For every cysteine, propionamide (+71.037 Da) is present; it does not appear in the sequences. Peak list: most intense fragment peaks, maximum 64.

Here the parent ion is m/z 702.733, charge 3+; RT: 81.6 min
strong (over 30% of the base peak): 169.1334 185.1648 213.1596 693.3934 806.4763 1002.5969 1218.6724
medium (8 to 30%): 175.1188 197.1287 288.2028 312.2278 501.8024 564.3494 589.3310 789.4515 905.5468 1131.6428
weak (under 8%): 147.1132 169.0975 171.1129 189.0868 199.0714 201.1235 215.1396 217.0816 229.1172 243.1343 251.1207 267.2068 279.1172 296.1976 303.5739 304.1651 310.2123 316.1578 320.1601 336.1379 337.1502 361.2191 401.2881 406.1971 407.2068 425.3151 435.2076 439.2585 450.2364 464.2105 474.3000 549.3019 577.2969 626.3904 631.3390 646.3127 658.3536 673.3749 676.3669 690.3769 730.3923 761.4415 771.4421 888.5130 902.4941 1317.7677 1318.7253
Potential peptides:
1. VLVLGSGYVSEPVLEYLLR 99%
PTMs: none | Elemental formula: C99H160N22O28 | Monoisotopic mass: 2105.1772 Da | Explained intensity: 79% | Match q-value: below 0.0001 | Protein: Alpha-aminoadipic semialdehyde synthase, mitochondrial (AASS, A8E657) | Protein positions: 483-501 | Taxon: Bos taurus | Measured neutral mass: 2105.177 Da | Order taken from the database: V1-L2, G5-G7
Annotation: 169.1334 (internal-PV-CO) | 171.1129 (internal-LG) | 175.1188 (y1) | 185.1648 (a2) | 189.0868 (internal-SE-CO) | 197.1287 (internal-PV) | 199.0714 (internal-SE-H2O) | 213.1596 (b2) | 215.1396 (internal-LE-CO) | 217.0816 (internal-SE) | 243.1343 (internal-LE) | 288.2028 (y2) | 310.2123 (internal-PVL) | 312.2278 (b3) | 320.1601 (internal-GYV) | 401.2881 (y3) | 406.1971 (internal-LEY) | 425.3151 (b4) | 501.8024 (y8^2) | 564.3494 (y4) | 626.3904 (b7) | 676.3669 (y5-NH3) | 693.3934 (y5) | 771.4421 (b8-H2O) | 789.4515 (b8) | 806.4763 (y6) | 888.5130 (b9) | 905.5468 (y7) | 1002.5969 (y8) | 1131.6428 (y9) | 1218.6724 (y10)

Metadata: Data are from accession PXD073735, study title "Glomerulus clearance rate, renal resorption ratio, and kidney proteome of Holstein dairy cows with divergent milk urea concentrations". Sample species: Bos taurus. The sample: strain: German Holstein; material: kidney cortex and medulla; medium: total mixed ration, 15% crude protein. The protease used was trypsin. Analysis was carried out on Q Exactive HF.